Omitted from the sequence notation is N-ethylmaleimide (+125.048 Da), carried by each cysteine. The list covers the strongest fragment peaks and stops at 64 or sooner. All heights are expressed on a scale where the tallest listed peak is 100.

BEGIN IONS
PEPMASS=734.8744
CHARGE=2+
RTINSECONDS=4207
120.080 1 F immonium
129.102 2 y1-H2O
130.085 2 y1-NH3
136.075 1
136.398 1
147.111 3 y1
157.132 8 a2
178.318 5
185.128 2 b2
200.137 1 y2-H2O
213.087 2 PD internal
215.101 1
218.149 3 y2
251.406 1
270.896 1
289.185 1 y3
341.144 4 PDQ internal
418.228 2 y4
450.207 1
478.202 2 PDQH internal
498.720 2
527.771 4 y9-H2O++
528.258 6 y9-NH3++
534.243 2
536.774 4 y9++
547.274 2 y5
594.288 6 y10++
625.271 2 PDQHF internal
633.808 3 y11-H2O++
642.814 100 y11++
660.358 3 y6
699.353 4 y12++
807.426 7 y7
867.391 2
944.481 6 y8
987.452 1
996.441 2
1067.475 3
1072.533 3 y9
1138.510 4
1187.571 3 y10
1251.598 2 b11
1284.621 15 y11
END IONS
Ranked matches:
* ALPDQHFLEEAAK (99%)
Mods: none
Elemental formula: C66H101N17O21
Calculated mass: 1467.7358 Da
Bond coverage: 12 of 12
Cleavage: one end was not made by the enzyme

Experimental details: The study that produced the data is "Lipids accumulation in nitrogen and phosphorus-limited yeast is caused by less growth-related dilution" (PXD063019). Species listed for the study: Yarrowia lipolytica and Rhodotorula toruloides. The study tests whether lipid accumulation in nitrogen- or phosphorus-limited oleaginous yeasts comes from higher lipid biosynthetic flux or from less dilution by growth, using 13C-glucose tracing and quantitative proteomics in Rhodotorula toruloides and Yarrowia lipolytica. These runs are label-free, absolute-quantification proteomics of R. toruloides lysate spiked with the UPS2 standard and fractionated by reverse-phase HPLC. Experimental condition: strain: IFO0880; material: cells; method: label-free data-dependent acquisition, Orbitrap Fusion Lumos. Proteins were cut into peptides with trypsin. Frag. method: HCD.